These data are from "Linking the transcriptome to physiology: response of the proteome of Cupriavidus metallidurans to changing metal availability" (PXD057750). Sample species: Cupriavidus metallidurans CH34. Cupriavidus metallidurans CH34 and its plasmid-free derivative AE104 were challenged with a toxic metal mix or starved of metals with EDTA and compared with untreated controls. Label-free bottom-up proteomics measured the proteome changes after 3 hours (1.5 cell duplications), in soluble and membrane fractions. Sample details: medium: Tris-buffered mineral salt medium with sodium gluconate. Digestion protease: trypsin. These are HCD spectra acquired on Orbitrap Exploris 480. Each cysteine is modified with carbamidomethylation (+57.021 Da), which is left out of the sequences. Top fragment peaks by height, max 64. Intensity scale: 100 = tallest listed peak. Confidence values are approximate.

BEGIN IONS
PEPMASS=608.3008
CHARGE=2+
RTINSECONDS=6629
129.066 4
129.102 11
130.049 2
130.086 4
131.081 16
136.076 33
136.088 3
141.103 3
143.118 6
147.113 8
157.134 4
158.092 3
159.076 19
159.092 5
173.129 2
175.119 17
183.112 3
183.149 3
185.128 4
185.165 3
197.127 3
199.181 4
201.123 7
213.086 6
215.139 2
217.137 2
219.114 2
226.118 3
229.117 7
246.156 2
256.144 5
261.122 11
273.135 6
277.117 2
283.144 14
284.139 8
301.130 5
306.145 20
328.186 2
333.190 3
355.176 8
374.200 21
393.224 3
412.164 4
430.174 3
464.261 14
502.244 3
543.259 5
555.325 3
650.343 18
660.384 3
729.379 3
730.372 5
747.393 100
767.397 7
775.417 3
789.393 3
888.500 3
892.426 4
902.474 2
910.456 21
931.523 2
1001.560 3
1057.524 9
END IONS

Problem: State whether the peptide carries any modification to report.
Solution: No.

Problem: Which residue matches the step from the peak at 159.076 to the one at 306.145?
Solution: Observed difference: 147.069. Matching residue: phenylalanine (F). Residue mass: 147.068.

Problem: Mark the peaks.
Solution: [(175.119, "y(1) +R"), (246.156, "y(2) +A"), (393.224, "y(3) +F"), (464.261, "y(4) +A"), (650.343, "y(5) +W"), (747.393, "y(6) +P"), (374.200, "y(6)²⁺"), (910.456, "y(7) +Y"), (1057.524, "y(8) +F"), (159.076, "b(2) +SA"), (306.145, "b(3) +F"), (158.092, "y(1)-NH3"), (730.372, "y(6)-NH3"), (131.081, "a(2)"), (219.114, "AF internal"), (256.144, "PW-CO internal"), (261.122, "YP internal"), (284.139, "PW internal"), (355.176, "PWA internal"), (502.244, "PWAF internal"), (136.076, "immonium Y"), (159.092, "immonium W")]

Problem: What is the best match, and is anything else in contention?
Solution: SAFYPWAFAR (very strong, 99%)

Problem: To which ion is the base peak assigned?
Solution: Peak m/z 747.393 -> y(6): the last 6 residues (PWAFAR), charge 1+.

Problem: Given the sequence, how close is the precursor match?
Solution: Error -0.2 ppm vs. calculated m/z 608.3009.